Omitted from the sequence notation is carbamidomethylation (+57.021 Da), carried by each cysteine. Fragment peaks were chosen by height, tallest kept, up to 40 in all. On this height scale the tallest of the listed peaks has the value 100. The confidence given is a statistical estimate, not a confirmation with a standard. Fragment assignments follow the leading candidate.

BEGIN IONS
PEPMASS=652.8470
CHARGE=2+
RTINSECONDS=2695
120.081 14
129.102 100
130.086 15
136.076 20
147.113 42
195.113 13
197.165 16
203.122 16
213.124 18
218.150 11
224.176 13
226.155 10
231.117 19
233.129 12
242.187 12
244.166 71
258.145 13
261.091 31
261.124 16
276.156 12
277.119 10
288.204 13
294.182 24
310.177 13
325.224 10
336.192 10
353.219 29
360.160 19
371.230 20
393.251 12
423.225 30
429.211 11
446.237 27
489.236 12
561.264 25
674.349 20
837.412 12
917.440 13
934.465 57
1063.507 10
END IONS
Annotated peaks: y1+ +K (147.113), y2+ +A (218.150), y4+ +NN (446.237), y5+ +D (561.264), y6+ +L (674.349), y7+ +Y (837.412), y8+ +P (934.465), y9+ +E (1063.507), b2+ +KL (242.187), b3+ +E (371.230), y1-H2O+ (129.102), y1-NH3+ (130.086), y4-NH3+ (429.211), y8-NH3+ (917.440), b2-H2O+ (224.176), b3-H2O+ (353.219), int(PYLD) (489.236), imm(Y) (136.076)
Top hit: KLEPYLDNNAK (very strong)
Modifications: none; Monoisotopic mass: 1303.6772 Da; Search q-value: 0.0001; Source protein: Prepilin-type cleavage/methylation N-terminal domain protein (gspG, D5RCZ7); Species: Fusobacterium nucleatum; Neutral mass: 1303.679 Da; Order taken from the database: K1-L2

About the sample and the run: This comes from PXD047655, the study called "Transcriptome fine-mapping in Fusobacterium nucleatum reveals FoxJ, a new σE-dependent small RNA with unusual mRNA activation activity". Sampled organism(s): Fusobacterium nucleatum subsp. nucleatum ATCC 23726. Sample conditions: strain: ATCC 23726; material: cells; genome: NZ_CP028109.1. Proteins were digested with trypsin. Recorded with HCD fragmentation (instrument: Orbitrap Fusion).